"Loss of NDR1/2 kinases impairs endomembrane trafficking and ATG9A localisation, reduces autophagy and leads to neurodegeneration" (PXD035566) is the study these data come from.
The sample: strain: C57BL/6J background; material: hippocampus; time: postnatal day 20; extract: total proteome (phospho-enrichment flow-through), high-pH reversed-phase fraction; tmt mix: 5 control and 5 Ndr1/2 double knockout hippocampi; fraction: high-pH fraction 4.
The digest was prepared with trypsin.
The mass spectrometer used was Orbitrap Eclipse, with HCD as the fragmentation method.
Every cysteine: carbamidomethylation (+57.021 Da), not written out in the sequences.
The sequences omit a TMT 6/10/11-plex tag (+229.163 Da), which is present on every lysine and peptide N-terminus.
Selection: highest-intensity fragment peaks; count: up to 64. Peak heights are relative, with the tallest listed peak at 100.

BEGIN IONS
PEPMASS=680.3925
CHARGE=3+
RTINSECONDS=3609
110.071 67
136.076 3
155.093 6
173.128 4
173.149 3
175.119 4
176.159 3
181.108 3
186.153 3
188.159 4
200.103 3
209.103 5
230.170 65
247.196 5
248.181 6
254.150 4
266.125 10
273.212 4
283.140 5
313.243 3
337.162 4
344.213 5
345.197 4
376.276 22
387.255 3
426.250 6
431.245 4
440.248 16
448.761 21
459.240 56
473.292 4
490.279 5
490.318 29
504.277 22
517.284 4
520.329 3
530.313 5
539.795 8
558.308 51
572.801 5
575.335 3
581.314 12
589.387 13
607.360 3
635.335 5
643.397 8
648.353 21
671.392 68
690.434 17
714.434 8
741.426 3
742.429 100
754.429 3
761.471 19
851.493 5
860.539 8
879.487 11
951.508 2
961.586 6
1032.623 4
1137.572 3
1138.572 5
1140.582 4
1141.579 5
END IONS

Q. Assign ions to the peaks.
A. {"376.276": "y1", "490.318": "y2", "589.387": "y3", "690.434": "y4", "761.471": "y5", "860.539": "y6", "961.586": "y7", "1032.623": "y8", "344.213": "b1", "459.240": "b2", "558.308": "b3", "671.392": "b4", "742.429": "b5", "879.487": "b6", "440.248": "b6^2+", "504.277": "b7^2+", "539.795": "b8^2+", "473.292": "y2-17", "581.314": "b9-18^2+", "431.245": "a2", "530.313": "a3", "643.397": "a4", "714.434": "a5", "851.493": "a6", "181.108": "int AH-28", "200.103": "int QA", "209.103": "int AH", "266.125": "int HQ", "337.162": "int AHQ", "110.071": "imm. H", "230.170": "whole tag"}

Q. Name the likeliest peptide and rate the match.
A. NDVLAHQATVATVNK
Estimated probability: 0.99

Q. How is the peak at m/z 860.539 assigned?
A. Ion: y6. m/z: 860.539. Corresponds to the last 6 residues (VATVNK), charge 1+.

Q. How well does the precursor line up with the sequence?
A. Referenced to the computed m/z of 680.3932, the error is -1.0 ppm.

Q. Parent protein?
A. Microtubule-actin cross-linking factor 1, isoforms 6/7 (Macf1, Q69ZZ9), residues 2190 to 2204.